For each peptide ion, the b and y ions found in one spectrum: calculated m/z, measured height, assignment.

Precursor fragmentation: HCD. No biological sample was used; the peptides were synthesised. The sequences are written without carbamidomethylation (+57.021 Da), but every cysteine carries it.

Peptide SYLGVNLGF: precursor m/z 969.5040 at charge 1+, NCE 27
166.086 = 4 (y1); 223.108 = 17 (y2); 251.103 = 31 (b2)
336.192 = 13 (y3); 364.187 = 29 (b3); 421.208 = 73 (b4)
450.235 = 32 (y4); 520.277 = 48 (b5); 549.303 = 7 (y5)
606.325 = 19 (y6); 634.320 = 42 (b6); 719.409 = 49 (y7)
747.404 = 100 (b7); 804.425 = 10 (b8)

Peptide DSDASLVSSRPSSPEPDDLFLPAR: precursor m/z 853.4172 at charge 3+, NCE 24
175.119 = 1 (y1); 203.066 = 6 (b2); 318.093 = 22 (b3)
343.209 = 9 (y3); 389.130 = 14 (b4); 456.293 = 6 (y4)
476.162 = 14 (b5); 522.280 = 22 (y9 2+); 589.246 = 15 (b6)
603.361 = 10 (y5); 635.327 = 8 (y11 2+); 678.843 = 2 (y12 2+)
688.315 = 13 (b7); 716.445 = 7 (y6); 758.350 = 2 (b15 2+)
770.886 = 13 (y14 2+); 775.347 = 3 (b8); 831.472 = 5 (y7)
848.936 = 12 (y15 2+); 892.452 = 24 (y16 2+); 935.968 = 100 (y17 2+)
946.499 = 2 (y8); 985.503 = 83 (y18 2+); 1018.480 = 11 (b10)
1042.045 = 37 (y19 2+); 1043.552 = 27 (y9); 1085.561 = 37 (y20 2+)
1121.079 = 10 (y21 2+); 1172.595 = 2 (y10); 1178.593 = 4 (y22 2+)
1202.565 = 1 (b12); 1269.647 = 4 (y11); 1289.597 = 7 (b13)
1515.692 = 7 (b15); 1540.764 = 2 (y14)

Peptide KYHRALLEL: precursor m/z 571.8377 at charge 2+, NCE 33
132.102 = 45 (y1); 261.145 = 9 (y2); 292.166 = 16 (b2)
293.166 = 4 (b4 2+); 328.685 = 4 (b5 2+); 374.229 = 5 (y3)
385.227 = 45 (b6 2+); 426.259 = 24 (y7 2+); 429.224 = 7 (b3)
441.769 = 80 (b7 2+); 506.290 = 100 (b8 2+); 507.790 = 9 (y8 2+)
558.350 = 4 (y5); 585.326 = 11 (b4); 656.363 = 7 (b5)
714.451 = 22 (y6); 769.447 = 35 (b6); 851.510 = 91 (y7)
882.531 = 33 (b7); 1011.573 = 15 (b8); 1014.573 = 65 (y8)

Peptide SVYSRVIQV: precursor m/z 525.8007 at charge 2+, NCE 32
118.086 = 5 (y1); 187.108 = 20 (b2); 246.145 = 6 (y2)
593.304 = 10 (b5); 614.398 = 2 (y5); 692.373 = 13 (b6)
701.430 = 19 (y6); 805.457 = 24 (b7); 864.494 = 100 (y7)
933.515 = 9 (b8)

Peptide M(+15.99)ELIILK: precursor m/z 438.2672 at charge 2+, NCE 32
147.113 = 100 (y1); 260.197 = 87 (y2); 277.085 = 30 (b2)
373.281 = 57 (y3); 390.169 = 48 (b3); 486.365 = 50 (y4)
503.253 = 19 (b4); 599.449 = 40 (y5); 616.337 = 3 (b5)
728.492 = 14 (y6)

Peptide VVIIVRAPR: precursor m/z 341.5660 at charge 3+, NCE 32
175.119 = 24 (y1); 199.144 = 7 (b2); 250.159 = 1 (y4 2+)
272.172 = 8 (y2); 299.693 = 7 (y5 2+); 343.209 = 10 (y3)
356.235 = 19 (y6 2+); 412.777 = 100 (y7 2+); 462.311 = 58 (y8 2+)
499.310 = 2 (y4); 598.378 = 5 (y5); 711.462 = 4 (y6)

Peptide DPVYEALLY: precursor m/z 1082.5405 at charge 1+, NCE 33
213.087 = 13 (b2); 295.165 = 4 (y2); 312.155 = 52 (b3)
475.219 = 26 (b4); 604.261 = 43 (b5); 675.298 = 100 (b6)
788.383 = 42 (b7); 901.467 = 4 (b8)

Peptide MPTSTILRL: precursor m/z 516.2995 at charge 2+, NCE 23
132.102 = 3 (y1); 229.101 = 11 (b2); 288.203 = 4 (y2)
330.148 = 9 (b3); 401.287 = 6 (y3); 402.253 = 5 (y7 2+)
417.180 = 4 (b4); 450.779 = 100 (y8 2+); 514.371 = 8 (y4)
518.228 = 2 (b5); 615.419 = 12 (y5); 631.312 = 4 (b6)
702.451 = 19 (y6); 803.499 = 39 (y7); 900.551 = 39 (y8)